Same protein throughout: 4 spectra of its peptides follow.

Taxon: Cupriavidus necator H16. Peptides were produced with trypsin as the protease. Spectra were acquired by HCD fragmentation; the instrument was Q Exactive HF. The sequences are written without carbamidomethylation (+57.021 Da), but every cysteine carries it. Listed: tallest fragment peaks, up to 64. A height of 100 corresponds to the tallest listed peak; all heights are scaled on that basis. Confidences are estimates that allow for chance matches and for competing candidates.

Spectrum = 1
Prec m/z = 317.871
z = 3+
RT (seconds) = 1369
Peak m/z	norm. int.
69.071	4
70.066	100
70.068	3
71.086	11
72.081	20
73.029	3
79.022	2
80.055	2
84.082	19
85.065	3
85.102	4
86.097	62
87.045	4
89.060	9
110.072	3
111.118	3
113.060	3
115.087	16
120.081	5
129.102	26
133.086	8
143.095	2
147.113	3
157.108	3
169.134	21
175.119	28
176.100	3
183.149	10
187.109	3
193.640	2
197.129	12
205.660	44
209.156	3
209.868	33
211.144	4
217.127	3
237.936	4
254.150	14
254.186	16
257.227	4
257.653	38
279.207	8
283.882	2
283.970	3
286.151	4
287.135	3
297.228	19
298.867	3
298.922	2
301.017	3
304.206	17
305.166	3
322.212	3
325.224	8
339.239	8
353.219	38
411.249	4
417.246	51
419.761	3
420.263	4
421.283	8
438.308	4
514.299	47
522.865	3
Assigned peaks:
ion	m/z
y1	175.119
y3	417.246
y4	514.299
y4^2	257.653
y7^2	419.761
b3	339.239
b4	438.308
y1-H2O	157.108
y2-H2O	286.151
y2-NH3	287.135
y7-NH3^2	411.249
b3-NH3	322.212
b4-NH3	421.283
b4-NH3^2	211.144
int PV-CO	169.134
int PV	197.129
int KPV	325.224
immonium P	70.066
immonium V	72.081
immonium K-NH3	84.082
immonium L/I	86.097
Proposed peptides:
1. IKPVPLER | firm, 99%

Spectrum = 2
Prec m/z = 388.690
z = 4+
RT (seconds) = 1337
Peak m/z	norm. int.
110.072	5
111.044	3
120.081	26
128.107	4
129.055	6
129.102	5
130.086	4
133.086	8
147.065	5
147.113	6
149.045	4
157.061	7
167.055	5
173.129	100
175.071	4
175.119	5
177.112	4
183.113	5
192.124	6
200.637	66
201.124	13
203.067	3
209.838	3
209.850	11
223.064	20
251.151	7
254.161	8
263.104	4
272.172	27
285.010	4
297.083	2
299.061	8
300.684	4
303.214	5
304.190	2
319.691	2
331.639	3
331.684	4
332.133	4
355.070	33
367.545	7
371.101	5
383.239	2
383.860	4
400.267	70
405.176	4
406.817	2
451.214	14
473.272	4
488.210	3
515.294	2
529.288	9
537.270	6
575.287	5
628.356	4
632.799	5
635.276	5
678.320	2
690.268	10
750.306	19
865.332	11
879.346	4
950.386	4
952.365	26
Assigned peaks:
ion	m/z
y1	147.113
y2	303.214
y3	400.267
y3^2	200.637
y4	515.294
y5^2	331.684
y9^2	575.287
y9^3	383.860
y10^2	632.799
y11^3	451.214
b2	201.124
y1-H2O	129.102
y1-NH3	130.086
y3-NH3	383.239
y3-NH3^2	192.124
b2-H2O	183.113
a2	173.129
int SD-CO	175.071
int SD	203.067
int PR	254.161
int FD	263.104
int DRSE	488.210
immonium F	120.081
Proposed peptides:
1. SLSDDRSEFDPRK | firm, 99%

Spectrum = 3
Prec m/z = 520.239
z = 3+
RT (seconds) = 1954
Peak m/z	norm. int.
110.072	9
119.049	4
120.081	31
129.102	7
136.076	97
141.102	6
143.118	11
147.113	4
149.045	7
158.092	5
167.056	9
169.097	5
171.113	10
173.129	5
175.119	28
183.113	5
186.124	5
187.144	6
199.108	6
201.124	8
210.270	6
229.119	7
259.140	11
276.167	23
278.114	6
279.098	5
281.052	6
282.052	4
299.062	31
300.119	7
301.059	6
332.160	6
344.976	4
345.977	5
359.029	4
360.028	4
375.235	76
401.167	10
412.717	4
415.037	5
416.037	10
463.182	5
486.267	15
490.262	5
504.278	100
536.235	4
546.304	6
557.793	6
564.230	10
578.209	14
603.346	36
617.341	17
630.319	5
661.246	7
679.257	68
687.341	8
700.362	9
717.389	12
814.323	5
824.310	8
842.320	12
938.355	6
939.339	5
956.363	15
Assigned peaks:
ion	m/z
y1	175.119
y2	276.167
y3	375.235
y4	504.278
y5	603.346
y6	717.389
b2	199.108
b4	401.167
b5	564.230
b6	679.257
b7	842.320
b8	956.363
y1-NH3	158.092
y2-NH3	259.140
y4-H2O	486.267
y6-NH3	700.362
b6-H2O	661.246
b7-H2O	824.310
b8-H2O	938.355
b8-NH3	939.339
a2	171.113
a5	536.235
a7	814.323
int VT-CO	173.129
int VT-H2O	183.113
int VT	201.124
int VE	229.119
int YN	278.114
int DY	279.098
int PSD	300.119
int PSDY	463.182
int PSDYD	578.209
immonium Y	136.076
Proposed peptides:
1. TPSDYDYNVEVTR | firm, 98%

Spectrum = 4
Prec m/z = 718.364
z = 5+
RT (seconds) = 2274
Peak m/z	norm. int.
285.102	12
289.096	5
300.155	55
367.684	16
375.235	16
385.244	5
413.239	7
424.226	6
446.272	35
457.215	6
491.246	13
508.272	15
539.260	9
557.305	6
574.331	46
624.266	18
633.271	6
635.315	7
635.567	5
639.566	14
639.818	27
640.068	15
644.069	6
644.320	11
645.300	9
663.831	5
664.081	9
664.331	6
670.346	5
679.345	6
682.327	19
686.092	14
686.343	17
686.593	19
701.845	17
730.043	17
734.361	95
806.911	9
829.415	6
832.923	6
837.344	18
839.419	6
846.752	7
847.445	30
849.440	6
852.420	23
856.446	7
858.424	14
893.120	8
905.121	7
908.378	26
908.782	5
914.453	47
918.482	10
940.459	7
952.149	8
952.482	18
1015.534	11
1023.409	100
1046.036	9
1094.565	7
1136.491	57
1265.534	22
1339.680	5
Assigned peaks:
ion	m/z
y3	375.235
y4	446.272
y5	574.331
y6	734.361
y6^2	367.684
y7	847.445
y7^2	424.226
y8	918.482
y9	1015.534
y9^2	508.272
b2	285.102
b9	940.459
b10^2	539.260
b12^2	645.300
b13^2	701.845
b15^2	806.911
b16^2	856.446
b23^3	829.415
b24^3	858.424
b26^3	914.453
b27^3	952.149
y5-NH3	557.305
int CQ	289.096
b27^3 isotope	952.482
Proposed peptides:
1. HM(+15.99)VLAAAETHPDIPIVLHQDHGSSPAICQASIR | firm, 99%

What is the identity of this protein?
Fructose-bisphosphate aldolase, chromosomal (cbbAC, Q59100).

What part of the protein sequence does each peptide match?
HMVLAAAETHPDIPIVLHQDHGSSPAICQASIR (64-96), TPSDYDYNVEVTR (114-126), SLSDDRSEFDPRK (291-303), IKPVPLER (332-339).

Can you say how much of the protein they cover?
Of the 345 residues in the protein, the peptides cover 67, or 19%.